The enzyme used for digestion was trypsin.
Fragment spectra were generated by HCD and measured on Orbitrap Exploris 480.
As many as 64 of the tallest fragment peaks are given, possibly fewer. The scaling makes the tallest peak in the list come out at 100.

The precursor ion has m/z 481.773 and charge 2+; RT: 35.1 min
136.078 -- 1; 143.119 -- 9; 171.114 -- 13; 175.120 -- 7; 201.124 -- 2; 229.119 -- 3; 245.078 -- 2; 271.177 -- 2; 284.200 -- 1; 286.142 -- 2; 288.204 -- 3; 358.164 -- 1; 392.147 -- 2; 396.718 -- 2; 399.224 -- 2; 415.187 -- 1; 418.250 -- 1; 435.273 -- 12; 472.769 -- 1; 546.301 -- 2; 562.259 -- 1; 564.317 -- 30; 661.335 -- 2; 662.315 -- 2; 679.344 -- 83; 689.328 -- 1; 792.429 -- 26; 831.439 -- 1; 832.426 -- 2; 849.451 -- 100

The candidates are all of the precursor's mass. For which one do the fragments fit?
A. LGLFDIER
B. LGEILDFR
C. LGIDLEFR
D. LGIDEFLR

Chosen: D (LGIDEFLR).

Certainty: 0.99
Identified fragments: {"175.120": "y1", "288.204": "y2", "435.273": "y3", "564.317": "y4", "679.344": "y5", "792.429": "y6", "396.718": "y6²⁺", "849.451": "y7", "171.114": "b2", "284.200": "b3", "399.224": "b4", "271.177": "y2-NH3", "418.250": "y3-NH3", "546.301": "y4-H2O", "661.335": "y5-H2O", "662.315": "y5-NH3", "831.439": "y7-H2O", "832.426": "y7-NH3", "143.119": "a2", "472.769": "precursor-H2O²⁺", "201.124": "internal-ID-CO", "229.119": "internal-ID", "245.078": "internal-DE", "286.142": "internal-GID", "358.164": "internal-IDE", "392.147": "internal-DEF", "415.187": "internal-GIDE"}